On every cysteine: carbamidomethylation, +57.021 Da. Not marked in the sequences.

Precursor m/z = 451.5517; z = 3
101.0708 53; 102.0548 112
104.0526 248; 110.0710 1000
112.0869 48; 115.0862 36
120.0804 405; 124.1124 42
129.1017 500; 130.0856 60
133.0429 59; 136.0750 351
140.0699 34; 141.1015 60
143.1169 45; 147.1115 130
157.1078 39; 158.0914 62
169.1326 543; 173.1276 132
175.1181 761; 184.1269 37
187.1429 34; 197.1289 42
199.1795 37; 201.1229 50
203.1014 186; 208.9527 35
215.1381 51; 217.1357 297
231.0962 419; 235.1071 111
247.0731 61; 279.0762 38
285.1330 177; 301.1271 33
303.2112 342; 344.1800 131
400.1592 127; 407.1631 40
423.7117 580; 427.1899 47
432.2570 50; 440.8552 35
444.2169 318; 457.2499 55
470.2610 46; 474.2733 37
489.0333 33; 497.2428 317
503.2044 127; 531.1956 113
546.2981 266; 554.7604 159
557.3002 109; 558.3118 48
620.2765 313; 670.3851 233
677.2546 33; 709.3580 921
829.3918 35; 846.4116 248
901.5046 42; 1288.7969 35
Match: IMDFHYNEKR - 99%
Modified residues: none
Precursor error: -0.8 ppm
Cleavages seen: 9 of 9
Organism: Homo sapiens
Observed mass: 1351.633 Da
Annotation: 110.0710 imm(H), 709.3580 y5, 175.1181 y1, 423.7117 y6(2+), 120.0804 imm(F), 136.0750 imm(Y), 303.2112 y2, 497.2428 y7(2+), 620.2765 y9(2+), 217.1357 a2, 546.2981 y4, 104.0526 imm(M), 846.4116 y6, 285.1330 internal FH, 554.7604 y8(2+), 400.1592 internal DFH, 531.1956 internal MDFH, 102.0548 imm(E), 158.0914 y1-NH3, 247.0731 internal MD, 432.2570 y3, 112.0869 imm(R-NH3), 157.1078 y1-H2O, 829.3918 y6-NH3, 301.1271 internal HY

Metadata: The specimen is from Homo sapiens. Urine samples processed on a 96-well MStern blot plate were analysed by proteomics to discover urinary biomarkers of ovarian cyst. For these spectra the fragmentation method was HCD.